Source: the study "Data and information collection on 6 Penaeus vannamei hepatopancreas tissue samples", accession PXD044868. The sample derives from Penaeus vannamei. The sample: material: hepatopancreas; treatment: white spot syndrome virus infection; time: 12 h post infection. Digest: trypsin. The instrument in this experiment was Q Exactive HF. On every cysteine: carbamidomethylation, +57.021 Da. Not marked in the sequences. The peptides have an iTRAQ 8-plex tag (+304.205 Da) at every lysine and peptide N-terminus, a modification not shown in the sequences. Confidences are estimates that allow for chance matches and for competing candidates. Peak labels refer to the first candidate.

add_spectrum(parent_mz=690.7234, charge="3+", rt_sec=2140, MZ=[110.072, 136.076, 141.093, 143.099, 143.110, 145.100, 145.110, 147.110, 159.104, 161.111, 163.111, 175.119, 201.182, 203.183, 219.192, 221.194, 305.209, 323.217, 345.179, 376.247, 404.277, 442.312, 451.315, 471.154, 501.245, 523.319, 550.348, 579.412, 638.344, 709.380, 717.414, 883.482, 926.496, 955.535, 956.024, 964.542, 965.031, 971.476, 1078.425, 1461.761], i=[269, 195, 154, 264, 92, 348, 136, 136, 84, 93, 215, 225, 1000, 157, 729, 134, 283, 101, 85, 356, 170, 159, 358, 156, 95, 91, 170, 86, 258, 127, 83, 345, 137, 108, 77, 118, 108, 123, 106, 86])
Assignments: y1 = 451.315, b1 = 376.247, b3 = 638.344, y4^2 = 550.348, y2^2 = 442.312, b4 = 709.380, b6 = 971.476, b2 = 523.319
Suggested sequence: AFDAFDTDKK (99%)
Mods: only the fixed ones | Molecular formula: C73[13C]21H148N21[15N]3O27 | Error: -3.7 ppm | Share of listed intensity explained: 20% | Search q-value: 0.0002